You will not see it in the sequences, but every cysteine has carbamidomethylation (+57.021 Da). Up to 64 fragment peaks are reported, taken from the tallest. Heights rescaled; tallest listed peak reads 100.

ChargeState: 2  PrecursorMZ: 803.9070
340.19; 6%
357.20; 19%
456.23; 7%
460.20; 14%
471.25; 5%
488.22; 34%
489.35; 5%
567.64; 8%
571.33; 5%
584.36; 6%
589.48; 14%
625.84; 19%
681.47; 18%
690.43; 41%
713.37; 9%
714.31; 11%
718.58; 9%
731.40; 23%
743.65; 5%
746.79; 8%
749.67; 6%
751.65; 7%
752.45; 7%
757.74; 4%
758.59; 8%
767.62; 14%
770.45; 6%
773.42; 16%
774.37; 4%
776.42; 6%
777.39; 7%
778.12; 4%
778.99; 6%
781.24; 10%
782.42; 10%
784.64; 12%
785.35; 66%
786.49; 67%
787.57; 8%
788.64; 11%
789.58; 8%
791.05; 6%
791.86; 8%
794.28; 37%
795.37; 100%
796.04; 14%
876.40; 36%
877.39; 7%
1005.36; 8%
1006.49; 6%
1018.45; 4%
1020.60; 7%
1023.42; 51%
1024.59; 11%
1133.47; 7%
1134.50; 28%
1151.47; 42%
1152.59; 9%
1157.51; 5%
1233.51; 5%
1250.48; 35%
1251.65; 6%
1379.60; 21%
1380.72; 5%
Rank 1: NIEVQFASEEANKK, probability 99%
PTMs: none
Molecular formula: C69H111N19O25
Theoretical neutral mass: 1605.7999 Da
Cleavages seen: 8 of 13
From protein: Membrane-anchored lipid-binding protein LAM6 (LAM6, Q08001)
Protein's organism: Saccharomyces cerevisiae
Residues the ladder does not order: A7-E9, A11-K14
Peaks accounted for:
340.19  b3-NH3
357.20  b3
456.23  b4
460.20  y4
571.33  y5-H2O
584.36  b5
625.84  y11^2
681.47  y12-H2O^2
690.43  y12^2
713.37  b6-H2O
714.31  b6-NH3
731.40  b6
746.79  y13^2
785.35  b7-NH3
876.40  y8
877.39  y8 M+1
1005.36  y9-H2O
1018.45  b9
1023.42  y9
1024.59  y9 M+1
1133.47  y10-H2O
1134.50  y10-NH3
1151.47  y10
1152.59  y10 M+1
1233.51  y11-NH3
1250.48  y11
1251.65  y11 M+1
1379.60  y12
1380.72  y12 M+1

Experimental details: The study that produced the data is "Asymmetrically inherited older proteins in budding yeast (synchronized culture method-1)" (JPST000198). The material is from Saccharomyces cerevisiae. Sample details: material: daughter cells; treatment: alpha-factor synchronization; time: one cell cycle after G1 release; fraction: fraction 5. The proteins underwent trypsin digestion. Instrument used: LTQ Orbitrap. The fragment scans are low resolution (about ±0.5 m/z).